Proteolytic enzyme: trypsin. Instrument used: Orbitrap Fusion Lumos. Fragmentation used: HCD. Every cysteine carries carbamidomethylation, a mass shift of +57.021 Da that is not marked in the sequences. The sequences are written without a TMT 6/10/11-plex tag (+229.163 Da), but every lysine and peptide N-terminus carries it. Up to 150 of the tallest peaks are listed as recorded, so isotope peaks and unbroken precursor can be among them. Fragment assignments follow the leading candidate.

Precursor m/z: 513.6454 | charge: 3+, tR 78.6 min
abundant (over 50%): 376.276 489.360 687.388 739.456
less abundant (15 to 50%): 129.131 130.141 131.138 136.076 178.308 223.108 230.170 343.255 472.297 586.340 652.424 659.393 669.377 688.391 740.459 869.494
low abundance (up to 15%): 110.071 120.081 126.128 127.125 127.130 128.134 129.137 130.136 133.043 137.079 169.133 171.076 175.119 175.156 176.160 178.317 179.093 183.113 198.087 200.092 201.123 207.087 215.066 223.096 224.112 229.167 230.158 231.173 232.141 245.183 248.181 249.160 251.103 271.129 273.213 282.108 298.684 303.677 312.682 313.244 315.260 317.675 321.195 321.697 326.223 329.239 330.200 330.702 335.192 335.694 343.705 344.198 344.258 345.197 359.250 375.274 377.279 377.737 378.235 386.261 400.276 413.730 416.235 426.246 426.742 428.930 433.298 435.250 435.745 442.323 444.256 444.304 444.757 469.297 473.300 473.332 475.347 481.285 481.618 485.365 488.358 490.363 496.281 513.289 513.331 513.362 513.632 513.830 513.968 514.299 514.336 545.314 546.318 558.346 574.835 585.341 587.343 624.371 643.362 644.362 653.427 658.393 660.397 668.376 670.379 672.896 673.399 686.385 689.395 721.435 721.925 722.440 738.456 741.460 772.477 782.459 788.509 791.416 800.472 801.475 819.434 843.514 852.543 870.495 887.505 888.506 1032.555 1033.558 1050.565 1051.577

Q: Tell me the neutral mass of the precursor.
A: 1537.914 Da = 3 × (m/z − 1.00728).

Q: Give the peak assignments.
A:
- 126.128: reporter
- 127.125: reporter
- 127.130: reporter
- 128.134: reporter
- 129.131: reporter
- 129.137: reporter
- 130.136: reporter
- 130.141: reporter
- 131.138: reporter
- 136.076: imm Y
- 137.079: imm Y M+1
- 183.113: IS-H2O internal
- 201.123: IS internal
- 223.108: SY-CO internal
- 224.112: SY-CO internal M+1
- 230.170: cleaved tag
- 231.173: cleaved tag M+1
- 245.183: y2++
- 251.103: SY internal
- 315.260: a1
- 343.255: b1
- 344.258: b1 M+1
- 359.250: y1-NH3
- 376.276: y1
- 377.279: y1 M+1
- 444.304: a2
- 472.297: b2
- 473.300: b2 M+1
- 489.360: y2
- 490.363: y2 M+1
- 558.346: a3
- 586.340: b3
- 587.343: b3 M+1
- 652.424: y3
- 653.427: y3 M+1
- 659.393: a4
- 660.397: a4 M+1
- 669.377: b4-H2O
- 670.379: b4-H2O M+1
- 687.388: b4
- 688.391: b4 M+1
- 689.395: b4 M+2
- 739.456: y4
- 740.459: y4 M+1
- 741.460: y4 M+2
- 772.477: a5
- 782.459: b5-H2O
- 800.472: b5
- 801.475: b5 M+1
- 852.543: y5
- 869.494: b6-H2O
- 870.495: b6-H2O M+1
- 887.505: b6
- 888.506: b6 M+1
- 1032.555: b7-H2O
- 1033.558: b7-H2O M+1
- 1050.565: b7
- 1051.577: b7 M+1

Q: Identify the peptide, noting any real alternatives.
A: LENTISYIK (99%)

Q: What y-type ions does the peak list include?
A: y1, y2, y3, y4 and y5.

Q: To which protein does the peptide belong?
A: V-type proton ATPase subunit D (VHA-D, Q9XGM1), residues 182 to 190.